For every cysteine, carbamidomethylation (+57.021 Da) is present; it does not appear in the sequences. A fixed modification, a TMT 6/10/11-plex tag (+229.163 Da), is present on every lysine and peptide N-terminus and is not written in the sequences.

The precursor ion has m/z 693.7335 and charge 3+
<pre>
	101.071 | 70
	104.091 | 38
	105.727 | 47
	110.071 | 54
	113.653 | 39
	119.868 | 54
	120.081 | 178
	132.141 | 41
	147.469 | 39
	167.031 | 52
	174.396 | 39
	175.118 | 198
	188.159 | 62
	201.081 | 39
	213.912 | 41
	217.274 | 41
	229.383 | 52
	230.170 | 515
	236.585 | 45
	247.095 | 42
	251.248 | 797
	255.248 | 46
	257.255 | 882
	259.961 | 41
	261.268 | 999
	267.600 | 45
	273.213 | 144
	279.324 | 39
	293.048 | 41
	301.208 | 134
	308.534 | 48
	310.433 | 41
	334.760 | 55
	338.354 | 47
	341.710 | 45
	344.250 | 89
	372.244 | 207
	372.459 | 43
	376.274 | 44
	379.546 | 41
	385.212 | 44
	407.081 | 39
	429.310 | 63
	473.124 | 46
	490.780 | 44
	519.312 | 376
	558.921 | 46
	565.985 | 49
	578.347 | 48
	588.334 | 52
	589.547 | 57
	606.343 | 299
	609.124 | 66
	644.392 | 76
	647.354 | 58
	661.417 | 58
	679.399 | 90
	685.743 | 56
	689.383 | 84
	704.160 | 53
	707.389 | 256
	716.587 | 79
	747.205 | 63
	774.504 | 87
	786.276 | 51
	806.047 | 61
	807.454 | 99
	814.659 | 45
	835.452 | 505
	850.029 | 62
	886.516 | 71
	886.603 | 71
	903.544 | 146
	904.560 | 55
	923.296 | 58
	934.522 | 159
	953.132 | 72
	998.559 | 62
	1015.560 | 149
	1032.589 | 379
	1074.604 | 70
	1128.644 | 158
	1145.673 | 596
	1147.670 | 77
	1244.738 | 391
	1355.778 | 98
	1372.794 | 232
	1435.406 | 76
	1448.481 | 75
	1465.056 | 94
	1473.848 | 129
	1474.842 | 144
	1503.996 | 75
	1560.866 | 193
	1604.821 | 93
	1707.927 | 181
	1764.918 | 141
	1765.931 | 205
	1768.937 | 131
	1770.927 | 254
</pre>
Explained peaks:
imm(Q)	101.071
imm(F)	120.081
y_1	175.118
cleaved tag	230.170
a_1	273.213
b_1	301.208
a_2	344.250
b_2	372.244
b_3	519.312
a_4	578.347
b_4-H2O	588.334
b_4	606.343
y_3-NH3	644.392
y_3	661.417
a_5	679.399
b_5-H2O	689.383
b_5	707.389
y_4	774.504
a_6	807.454
b_6	835.452
y_5-NH3	886.516
y_5	903.544
b_7	934.522
y_6-NH3	1015.560
y_6	1032.589
y_7-NH3	1128.644
y_7	1145.673
y_8	1244.738
y_9-NH3	1355.778
y_9	1372.794
y_10	1473.848
y_10 iso1	1474.842
y_11	1560.866
y_12	1707.927
Top hit: AAFSTQVLEELKER - secure, 99%
Modified residues: only the fixed ones; Molecular formula: C87[13C]8H157N21[15N]2O28; Calculated monoisotopic mass: 2078.1777 Da; Matched intensity: 50%; Bonds covered: 12 of 13; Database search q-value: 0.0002; Protein: Uncharacterized protein (MGAL_10B072946, A0A8B6GGX9); Species: Mytilus galloprovincialis; Order taken from the database: K12-E13

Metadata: The analysed material came from Mytilus galloprovincialis. Recorded for this sample: run type: fraction series; material: gills; mixed conditions: control, solvent control (acetone) and TDCPP 10 µg/L at 7 and 28 days; extract: high pH reversed-phase peptide fraction; fraction: fraction 6. Cleavage enzyme: trypsin. What were the spectra measured on? LTQ Orbitrap Elite.